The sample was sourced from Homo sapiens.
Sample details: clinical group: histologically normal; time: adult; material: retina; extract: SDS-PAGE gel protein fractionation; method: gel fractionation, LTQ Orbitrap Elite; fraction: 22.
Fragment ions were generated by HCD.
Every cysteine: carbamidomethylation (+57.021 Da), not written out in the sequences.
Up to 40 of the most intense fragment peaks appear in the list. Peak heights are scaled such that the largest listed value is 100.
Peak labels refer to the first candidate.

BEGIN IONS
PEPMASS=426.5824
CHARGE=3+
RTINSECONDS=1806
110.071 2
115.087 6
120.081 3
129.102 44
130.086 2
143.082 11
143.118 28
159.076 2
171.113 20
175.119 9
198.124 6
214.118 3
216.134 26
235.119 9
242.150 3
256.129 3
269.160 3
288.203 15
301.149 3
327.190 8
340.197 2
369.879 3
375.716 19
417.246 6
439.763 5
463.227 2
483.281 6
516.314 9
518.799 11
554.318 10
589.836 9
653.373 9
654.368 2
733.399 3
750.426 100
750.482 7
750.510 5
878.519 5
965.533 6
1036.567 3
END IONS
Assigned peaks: 175.12 y1; 288.20 y2; 417.25 y3; 516.31 y4; 653.37 y5; 327.19 y5(2+); 750.43 y6; 375.72 y6(2+); 878.52 y7; 439.76 y7(2+); 483.28 y8(2+); 518.80 y9(2+); 554.32 y10(2+); 369.88 y10(3+); 589.84 y11(2+); 171.11 b2; 242.15 b3; 733.40 y6-17; 143.12 a2; 115.09 AA-28 internal; 143.08 AA internal; 159.08 AS internal; 198.12 SK-18 internal; 214.12 AAA internal; 216.13 SK internal; 235.12 PH internal; 301.15 AAAS internal; 463.23 PHVE internal; 110.07 imm(H)
ID: VAAASKPHVEIR, probability 0.99
Monoisotopic mass: 1276.7252 Da | Error: +0.2 ppm | Source protein: Cellular retinoic acid-binding protein 1 (CRABP1, P29762) | Position in protein: 34-45 | Stretches of unproven order: none